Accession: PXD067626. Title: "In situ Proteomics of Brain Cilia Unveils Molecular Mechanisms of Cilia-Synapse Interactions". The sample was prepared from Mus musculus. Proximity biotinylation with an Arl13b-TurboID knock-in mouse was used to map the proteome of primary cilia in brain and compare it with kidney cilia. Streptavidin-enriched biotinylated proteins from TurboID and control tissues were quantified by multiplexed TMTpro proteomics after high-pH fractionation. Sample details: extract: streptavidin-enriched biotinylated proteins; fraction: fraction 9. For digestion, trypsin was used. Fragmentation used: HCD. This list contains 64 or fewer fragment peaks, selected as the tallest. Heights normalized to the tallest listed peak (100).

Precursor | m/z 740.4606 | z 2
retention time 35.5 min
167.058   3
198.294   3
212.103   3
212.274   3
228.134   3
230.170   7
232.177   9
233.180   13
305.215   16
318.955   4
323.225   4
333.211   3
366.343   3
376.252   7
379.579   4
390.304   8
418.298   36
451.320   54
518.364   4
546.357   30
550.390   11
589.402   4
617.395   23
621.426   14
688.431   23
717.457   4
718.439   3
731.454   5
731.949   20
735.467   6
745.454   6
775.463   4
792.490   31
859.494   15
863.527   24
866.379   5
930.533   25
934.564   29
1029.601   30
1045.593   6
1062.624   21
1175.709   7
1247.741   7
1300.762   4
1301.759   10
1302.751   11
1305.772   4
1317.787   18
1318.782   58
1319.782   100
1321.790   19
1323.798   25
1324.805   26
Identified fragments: 305.22 = whole tag | 390.30 = a1 | 418.30 = b1 | 451.32 = y1 | 518.36 = a2 | 546.36 = b2 | 550.39 = y2 | 589.40 = a3 | 617.40 = b3 | 621.43 = y3 | 688.43 = b4 | 717.46 = y4-H2O | 718.44 = y4-NH3 | 731.45 = p-H2O 2+ | 731.95 = p-NH3 2+ | 735.47 = y4 | 745.45 = b5 | 775.46 = y5-NH3 | 792.49 = y5 | 859.49 = b6 | 863.53 = y6 | 930.53 = b7 | 934.56 = y7 | 1029.60 = b8 | 1045.59 = y8-NH3 | 1062.62 = y8
Interpretation: (tmtpro)-LQAAGNAVK(tmtpro), 99%
Mods: a TMTpro tag on the N-terminus and a TMTpro tag on K9 | Elemental formula: C53[13C]14H116N14[15N]4O18 | Monoisotopic mass: 1478.9066 Da | Mass error: +0.0 ppm | Backbone bonds with an ion: 8 of 8 | Neutral mass: 1478.907 Da | Order not shown by the fragments: none